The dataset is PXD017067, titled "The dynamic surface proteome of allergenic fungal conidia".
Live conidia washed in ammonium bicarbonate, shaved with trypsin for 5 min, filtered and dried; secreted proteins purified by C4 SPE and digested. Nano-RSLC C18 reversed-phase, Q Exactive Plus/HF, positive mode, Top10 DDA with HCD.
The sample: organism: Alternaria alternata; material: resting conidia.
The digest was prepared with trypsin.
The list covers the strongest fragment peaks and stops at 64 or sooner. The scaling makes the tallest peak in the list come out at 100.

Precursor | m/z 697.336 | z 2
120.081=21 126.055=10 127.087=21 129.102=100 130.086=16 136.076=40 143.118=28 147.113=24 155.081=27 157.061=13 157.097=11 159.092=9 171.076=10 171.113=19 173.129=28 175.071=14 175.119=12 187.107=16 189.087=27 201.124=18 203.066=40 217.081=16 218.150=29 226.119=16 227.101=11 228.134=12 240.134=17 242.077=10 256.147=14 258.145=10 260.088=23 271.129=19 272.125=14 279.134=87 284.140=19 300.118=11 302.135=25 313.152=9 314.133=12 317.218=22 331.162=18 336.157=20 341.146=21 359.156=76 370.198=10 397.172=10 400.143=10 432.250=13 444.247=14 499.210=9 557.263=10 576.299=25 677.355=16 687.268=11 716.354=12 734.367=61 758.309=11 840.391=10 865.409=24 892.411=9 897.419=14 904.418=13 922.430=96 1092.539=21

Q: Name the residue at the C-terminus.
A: Residue: lysine (K).

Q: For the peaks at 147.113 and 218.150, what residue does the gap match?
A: It works out to 71.037, which fits alanine (A) (residue mass 71.037).

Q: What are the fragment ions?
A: 129.102 [y1-H2O] | 130.086 [y1-NH3] | 147.113 [y1] | 175.071 [a2] | 201.124 [y2-NH3] | 203.066 [b2] | 218.150 [y2] | 228.134 [internal GIG] | 242.077 [internal GSD-H2O] | 260.088 [internal GSD] | 272.125 [internal DVG] | 302.135 [b3] | 317.218 [y3] | 331.162 [a4] | 341.146 [b4-H2O] | 359.156 [b4] | 432.250 [y4] | 576.299 [y6] | 716.354 [y8-H2O] | 734.367 [y8] | 865.409 [y9] | 904.418 [y10-H2O] | 922.430 [y10] | 1092.539 [y12]

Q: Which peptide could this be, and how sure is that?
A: SDVGIGMGTGSDVAK (very strong)

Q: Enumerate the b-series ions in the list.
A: b2, b3 and b4.

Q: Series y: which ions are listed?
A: y1, y2, y3, y4, y6, y8, y9, y10 and y12.